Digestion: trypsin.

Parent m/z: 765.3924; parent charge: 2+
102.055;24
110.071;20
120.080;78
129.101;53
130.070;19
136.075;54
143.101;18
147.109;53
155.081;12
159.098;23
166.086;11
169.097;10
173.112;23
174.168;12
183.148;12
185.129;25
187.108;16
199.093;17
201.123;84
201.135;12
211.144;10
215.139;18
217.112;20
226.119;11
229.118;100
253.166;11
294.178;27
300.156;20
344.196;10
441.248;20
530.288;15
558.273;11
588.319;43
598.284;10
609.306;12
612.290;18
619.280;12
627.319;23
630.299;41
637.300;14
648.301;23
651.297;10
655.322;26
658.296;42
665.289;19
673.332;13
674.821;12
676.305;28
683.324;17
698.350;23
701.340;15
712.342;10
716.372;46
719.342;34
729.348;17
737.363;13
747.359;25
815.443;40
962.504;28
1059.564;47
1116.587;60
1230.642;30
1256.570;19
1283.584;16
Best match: VEANGPFVQFFFK
How sure: confident, 99%
Calculated monoisotopic mass: 1528.7715 Da | Mass error: -0.8 ppm | Share of listed intensity explained: 44% | Backbone bonds with an ion: 10 of 12 | Precursor neutral mass: 1528.770 Da | Order not fixed by the main ion series: V1-E2, F12-K13
Fragment matches:
102.055  Imm-E
120.080  Imm-F
129.101  y1-H2O
201.123  a2
229.118  b2
294.178  y2
300.156  b3
344.196  internal PFV
441.248  y3
530.288  y8++
588.319  y4
716.372  y5
815.443  y6
962.504  y7
1059.564  y8
1116.587  y9
1230.642  y10